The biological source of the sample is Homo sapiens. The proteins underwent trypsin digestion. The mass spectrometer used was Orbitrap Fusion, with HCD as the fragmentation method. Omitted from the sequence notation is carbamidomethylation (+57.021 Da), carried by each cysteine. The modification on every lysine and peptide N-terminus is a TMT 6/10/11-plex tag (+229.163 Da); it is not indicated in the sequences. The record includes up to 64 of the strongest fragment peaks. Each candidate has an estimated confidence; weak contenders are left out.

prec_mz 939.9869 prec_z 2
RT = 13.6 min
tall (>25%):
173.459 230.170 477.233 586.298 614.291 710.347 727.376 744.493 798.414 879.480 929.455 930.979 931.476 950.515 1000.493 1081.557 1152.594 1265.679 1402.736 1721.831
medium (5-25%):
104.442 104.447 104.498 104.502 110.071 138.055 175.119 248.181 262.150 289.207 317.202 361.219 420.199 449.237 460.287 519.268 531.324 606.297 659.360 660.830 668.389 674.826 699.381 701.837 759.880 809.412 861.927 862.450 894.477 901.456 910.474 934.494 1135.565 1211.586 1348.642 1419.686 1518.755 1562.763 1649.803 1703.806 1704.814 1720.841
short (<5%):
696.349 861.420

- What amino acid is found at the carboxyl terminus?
  Residue: arginine (R).

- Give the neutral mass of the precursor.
  From (m/z − 1.00728) × 2 we get 1877.959 Da.

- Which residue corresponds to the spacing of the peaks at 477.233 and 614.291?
  Between the peaks lies a gap of 137.058, matching histidine (H), for which the residue mass is 137.059.

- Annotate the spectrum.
  175.119: y1 +R, 262.150: y2 +S, 361.219: y3 +V, 460.287: y4 +V, 531.324: y5 +A, 668.389: y6 +H, 879.480: y8 +PN, 950.515: y9 +A, 1081.557: y10 +M, 1152.594: y11 +A, 1265.679: y12 +L, 1402.736: y13 +H, 1562.763: y14 +C, 317.202: b1 +S, 477.233: b2 +C, 614.291: b3 +H, 727.376: b4 +L, 798.414: b5 +A, 929.455: b6 +M, 1000.493: b7 +A, 1211.586: b9 +PN, 606.297: b9 2+, 1348.642: b10 +H, 674.826: b10 2+, 1419.686: b11 +A, 710.347: b11 2+, 1518.755: b12 +V, 759.880: b12 2+, 809.412: b13 2+ +V, 862.450: y8-NH3, 1135.565: y11-NH3, 701.837: b11-NH3 2+, 289.207: a1, 449.237: a2, 586.298: a3, 699.381: a4, 901.456: a6, 930.979: parent-H2O 2+, 931.476: parent-NH3 2+, 420.199: int. APNH, 519.268: int. PNHAV, 110.071: H immonium, 230.170: whole tag

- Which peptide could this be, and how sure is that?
  SCHLAMAPNHAVVSR (99%)